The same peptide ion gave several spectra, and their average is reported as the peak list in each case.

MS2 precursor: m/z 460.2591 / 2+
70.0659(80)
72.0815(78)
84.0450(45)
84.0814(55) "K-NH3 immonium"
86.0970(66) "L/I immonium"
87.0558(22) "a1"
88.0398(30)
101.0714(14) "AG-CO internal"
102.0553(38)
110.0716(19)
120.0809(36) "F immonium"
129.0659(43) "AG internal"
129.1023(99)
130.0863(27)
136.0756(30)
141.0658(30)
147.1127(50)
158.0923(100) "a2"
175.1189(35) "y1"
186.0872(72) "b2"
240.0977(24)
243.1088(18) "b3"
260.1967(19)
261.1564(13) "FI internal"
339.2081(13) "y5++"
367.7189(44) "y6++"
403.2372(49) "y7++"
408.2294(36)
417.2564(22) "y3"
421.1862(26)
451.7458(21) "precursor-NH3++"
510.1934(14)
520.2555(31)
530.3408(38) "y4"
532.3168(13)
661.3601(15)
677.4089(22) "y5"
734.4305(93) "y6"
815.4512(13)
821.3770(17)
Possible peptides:
- NAGFINKR (confidence 99%)
Mods: none
Molecular formula: C40H66N14O11
Monoisotopic mass: 918.5035 Da
Matched intensity: 51%
Protein match: Methionine--tRNA ligase (metG, P00959)
Location: 397-404
Organism: Escherichia coli

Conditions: The sample was sourced from Escherichia coli. Note that fragmentation was by HCD.